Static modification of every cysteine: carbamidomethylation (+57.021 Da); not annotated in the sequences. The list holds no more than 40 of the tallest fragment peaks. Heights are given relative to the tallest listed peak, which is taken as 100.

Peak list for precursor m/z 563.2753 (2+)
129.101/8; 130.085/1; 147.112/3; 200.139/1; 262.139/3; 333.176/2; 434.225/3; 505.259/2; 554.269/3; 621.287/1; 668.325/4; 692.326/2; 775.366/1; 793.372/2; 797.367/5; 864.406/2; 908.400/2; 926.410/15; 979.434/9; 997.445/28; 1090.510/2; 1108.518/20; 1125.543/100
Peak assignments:
1125.54 → p
997.45 → y9
926.41 → y8
979.43 → b9
129.10 → y1-H2O
797.37 → y7
668.33 → y6
262.14 → y2
554.27 → p-H2O^2
147.11 → y1
434.23 → y4
864.41 → b8
505.26 → y5
908.40 → y8-H2O
692.33 → b6
333.18 → y3
793.37 → b7
200.14 → b2
775.37 → b7-H2O
130.09 → y1-NH3
621.29 → b5
Best hit: KAEEYATADK
Estimated confidence: 99%
Mods: none
Mass error: +1.0 ppm
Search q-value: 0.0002
Organism: Drosophila melanogaster

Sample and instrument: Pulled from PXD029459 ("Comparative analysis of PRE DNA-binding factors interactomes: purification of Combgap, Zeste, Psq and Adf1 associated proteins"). The sample originates from Drosophila melanogaster. Proteolytic enzyme: trypsin. The mass spectrometer used for acquisition was Orbitrap Fusion Lumos.